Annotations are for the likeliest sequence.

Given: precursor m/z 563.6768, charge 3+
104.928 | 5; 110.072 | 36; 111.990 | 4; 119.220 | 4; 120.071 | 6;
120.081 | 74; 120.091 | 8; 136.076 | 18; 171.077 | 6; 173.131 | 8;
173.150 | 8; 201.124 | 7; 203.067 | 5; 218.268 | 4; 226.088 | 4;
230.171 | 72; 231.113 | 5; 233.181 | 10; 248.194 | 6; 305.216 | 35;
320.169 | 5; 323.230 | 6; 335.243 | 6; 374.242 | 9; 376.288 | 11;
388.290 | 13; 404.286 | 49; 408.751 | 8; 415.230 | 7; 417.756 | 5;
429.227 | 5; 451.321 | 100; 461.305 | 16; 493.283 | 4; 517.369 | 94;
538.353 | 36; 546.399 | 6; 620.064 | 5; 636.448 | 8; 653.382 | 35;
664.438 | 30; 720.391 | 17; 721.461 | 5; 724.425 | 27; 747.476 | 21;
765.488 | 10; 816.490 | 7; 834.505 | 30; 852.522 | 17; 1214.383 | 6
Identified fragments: [(120.08, "Imm-F"), (173.13, "int(SL-CO)"), (201.12, "int(SL)"), (203.07, "int(DS)"), (305.22, "intact tag"), (376.29, "a(1)"), (404.29, "b(1)"), (451.32, "y(1)"), (517.37, "b(2)"), (538.35, "y(2)"), (636.45, "a(3)"), (653.38, "y(3)"), (664.44, "b(3)"), (724.43, "y(4)"), (747.48, "b(4)-H2O"), (765.49, "b(4)"), (834.51, "b(5)-H2O"), (852.52, "b(5)")]
Assignment: (tmtpro)-VLFTSLADSK(tmtpro)
Posterior probability: 99%
Competing matches: none found
Modified residues: a TMTpro tag on the N-terminus and a TMTpro tag on K10; Calculated mass: 1688.0006 Da; Precursor mass error: +4.7 ppm; Precursor neutral mass: 1688.009 Da

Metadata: Derived from Mus musculus. The sample: material: medial prefrontal cortex. Proteolysis: trypsin. The instrument in this experiment was Orbitrap Fusion Lumos.